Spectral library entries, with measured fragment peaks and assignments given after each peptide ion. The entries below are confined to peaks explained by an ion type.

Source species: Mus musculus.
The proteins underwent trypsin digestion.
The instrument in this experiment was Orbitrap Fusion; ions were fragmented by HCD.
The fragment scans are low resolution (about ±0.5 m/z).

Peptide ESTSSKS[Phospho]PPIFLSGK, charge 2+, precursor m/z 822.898
129.11 37 y1-H2O
147.09 12 y1
199.04 8 b2-H2O
204.22 25 y2
217.14 10 b2
291.21 37 y3
300.20 10 b3-H2O
387.29 9 y4-NH3 or b4-H2O
404.28 26 y4
474.15 9 b5-H2O
551.38 32 y5
552.35 10 y5 isotope
620.39 15 b6
664.52 17 y6 or y12(2+)
689.45 27 b7-H3PO4
774.19 100 parent-H3PO4(2+)
787.32 19 b7
813.86 81 parent-H2O(2+)
858.59 86 y8
927.48 33 y9-H3PO4
928.50 16 y9-H3PO4 isotope
1025.51 20 y9
1026.66 9 y9 isotope
1143.66 18 b11-H3PO4
1256.68 8 b12-H3PO4
Confidence: 95%